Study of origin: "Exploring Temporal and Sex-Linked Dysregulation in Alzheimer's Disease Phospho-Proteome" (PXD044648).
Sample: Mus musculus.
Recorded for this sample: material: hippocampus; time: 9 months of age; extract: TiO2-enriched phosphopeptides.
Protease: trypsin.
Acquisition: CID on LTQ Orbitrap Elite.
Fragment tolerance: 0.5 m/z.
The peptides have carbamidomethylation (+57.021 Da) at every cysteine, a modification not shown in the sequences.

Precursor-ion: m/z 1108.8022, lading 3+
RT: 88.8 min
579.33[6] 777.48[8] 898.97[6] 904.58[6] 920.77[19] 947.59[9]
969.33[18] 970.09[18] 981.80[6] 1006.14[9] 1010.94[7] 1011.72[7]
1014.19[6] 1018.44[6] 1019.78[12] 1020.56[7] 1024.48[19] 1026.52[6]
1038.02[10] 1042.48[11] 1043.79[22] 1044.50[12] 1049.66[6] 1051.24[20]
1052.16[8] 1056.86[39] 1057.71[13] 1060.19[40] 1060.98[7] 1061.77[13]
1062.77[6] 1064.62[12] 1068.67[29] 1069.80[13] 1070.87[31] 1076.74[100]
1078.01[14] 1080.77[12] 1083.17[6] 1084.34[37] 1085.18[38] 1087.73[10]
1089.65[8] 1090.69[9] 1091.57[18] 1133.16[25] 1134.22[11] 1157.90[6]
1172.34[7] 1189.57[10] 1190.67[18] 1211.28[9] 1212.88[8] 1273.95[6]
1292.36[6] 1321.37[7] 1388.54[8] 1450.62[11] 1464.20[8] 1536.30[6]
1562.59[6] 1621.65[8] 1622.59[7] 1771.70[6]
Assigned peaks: [(969.33, "y17(2+)"), (1068.67, "y19(2+)"), (1133.16, "y20(2+)"), (1211.28, "y22(2+)"), (904.58, "b9"), (1189.57, "b12"), (1771.70, "b18"), (1091.57, "y10-NH3"), (1010.94, "y18-H2O(2+)"), (1084.34, "y20-H3PO4(2+)"), (1190.67, "y23-H3PO4(2+)"), (1042.48, "b11-H2O"), (1172.34, "b12-NH3"), (1019.78, "y18(2+) or y19-H3PO4(2+)")]
Top hit: DTSSNDINGGVEPTPSTVS[Phospho]T[Phospho]PS[Phospho]PSADLLGLR
Estimated confidence: 20%
Could also be: DTSSNDINGGVEPTPSTVST[Phospho]PS[Phospho]PS[Phospho]ADLLGLR 20%; DTSSNDINGGVEPTPSTVS[Phospho]TPS[Phospho]PS[Phospho]ADLLGLR 15%; DTSSNDINGGVEPTPSTVS[Phospho]T[Phospho]PSPS[Phospho]ADLLGLR 10%
Localization is not certain.